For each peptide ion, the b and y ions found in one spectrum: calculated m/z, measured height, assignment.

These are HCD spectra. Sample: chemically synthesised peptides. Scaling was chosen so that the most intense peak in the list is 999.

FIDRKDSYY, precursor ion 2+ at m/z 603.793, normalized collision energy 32
(182.08,539) y1
(261.16,140) b2
(345.14,200) y2
(376.19,60) b3
(388.21,100) b6++
(416.20,80) y6++
(431.72,140) b7++
(473.72,20) y7++
(513.26,260) b8++
(530.26,200) y8++
(532.29,100) b4
(660.38,200) b5
(675.30,60) y5
(775.41,739) b6
(831.40,200) y6
(862.44,519) b7
(946.43,999) y7
(1025.51,380) b8
(1059.51,300) y8

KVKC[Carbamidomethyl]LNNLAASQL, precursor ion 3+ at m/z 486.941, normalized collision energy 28
(132.10,999) y1
(228.17,100) b2
(260.16,70) y2
(315.19,30) b5++
(347.19,40) y3
(356.27,20) b3
(429.24,160) b7++
(485.78,320) b8++
(521.30,629) b9++
(556.82,769) b10++
(600.33,500) b11++
(629.38,50) b5
(664.36,320) b12++
(743.42,60) b6
(857.47,30) b7
(970.55,60) b8
(1041.59,70) b9

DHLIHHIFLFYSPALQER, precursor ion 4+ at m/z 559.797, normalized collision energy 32
(175.12,130) y1
(253.09,150) b2
(273.16,10) y4++
(304.16,80) y2
(357.20,749) y6++
(366.18,120) b3
(377.19,150) b6++
(400.72,70) y7++
(432.22,370) y3
(433.74,230) b7++
(479.26,40) b4
(507.27,659) b8++
(508.60,10) b12+++
(545.30,669) y4
(563.81,969) b9++
(616.34,639) y5
(637.35,559) b10++
(713.39,999) y6
(718.88,120) b11++
(753.38,360) b6
(762.39,80) b12++
(800.43,120) y7
(810.92,10) b13++
(866.46,110) b7
(963.49,20) y8
(1013.53,70) b8
(1126.62,90) b9
(1273.68,50) b10

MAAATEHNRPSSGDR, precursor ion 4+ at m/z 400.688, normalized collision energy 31
(175.12,519) y1
(203.08,90) b2
(274.12,40) b3
(309.65,30) y6++
(342.50,300) y9+++
(347.17,50) y3
(385.51,50) y10+++
(387.70,80) y7++
(419.20,260) y11+++
(434.20,50) y4
(442.88,230) y12+++
(444.72,529) y8++
(466.56,120) y13+++
(490.23,70) y14+++
(513.25,999) y9++
(521.23,40) y5
(577.77,549) y10++
(618.28,330) y6
(628.29,929) y11++
(655.80,130) b13++
(663.81,889) y12++
(699.33,190) y13++

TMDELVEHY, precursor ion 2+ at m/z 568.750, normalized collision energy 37
(182.08,50) y1
(233.10,160) b2
(319.14,999) y2
(348.12,120) b3
(448.18,310) y3
(477.16,30) b4
(547.25,180) y4
(660.34,120) y5
(789.38,80) y6
(904.40,290) y7
(1035.45,30) y8